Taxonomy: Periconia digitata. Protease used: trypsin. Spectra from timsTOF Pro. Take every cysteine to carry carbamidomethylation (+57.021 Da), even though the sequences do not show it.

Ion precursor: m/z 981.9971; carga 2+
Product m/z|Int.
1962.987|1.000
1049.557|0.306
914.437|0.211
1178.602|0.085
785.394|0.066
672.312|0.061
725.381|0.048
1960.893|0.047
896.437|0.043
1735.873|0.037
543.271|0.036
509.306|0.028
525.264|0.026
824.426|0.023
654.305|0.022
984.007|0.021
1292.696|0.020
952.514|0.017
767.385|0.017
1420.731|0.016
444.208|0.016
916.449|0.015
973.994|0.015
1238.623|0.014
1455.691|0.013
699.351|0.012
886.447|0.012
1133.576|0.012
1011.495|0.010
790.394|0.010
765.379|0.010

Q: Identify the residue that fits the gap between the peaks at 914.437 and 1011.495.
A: The observed gap, 97.058, agrees with the residue mass of proline (P), 97.053.

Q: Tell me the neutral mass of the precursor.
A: 1961.980 Da, calculated as (m/z − 1.00728) × 2.

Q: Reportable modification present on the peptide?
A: No.

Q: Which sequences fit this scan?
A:
1. EVSQVELEPGAVDTPPPAK (99%)

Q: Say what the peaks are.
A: b4 = 444.208, y5 = 509.306, b5-18 = 525.264, b5 = 543.271, b6-18 = 654.305, b6 = 672.312, y7 = 725.381, b7-18 = 767.385, b7 = 785.394, y16^2 = 824.426, a8 = 886.447, b8-18 = 896.437, b8 = 914.437, y10 = 952.514, b9 = 1011.495, y11 = 1049.557, y12 = 1178.602, b12 = 1238.623, y14 = 1420.731, p = 1962.987

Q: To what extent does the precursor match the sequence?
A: Using the theoretical m/z of 982.0046, one obtains an error of -7.6 ppm.

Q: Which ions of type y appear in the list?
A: y5, y7, y10, y11, y12, y14 and y16.

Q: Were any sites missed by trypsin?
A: Zero missed sites.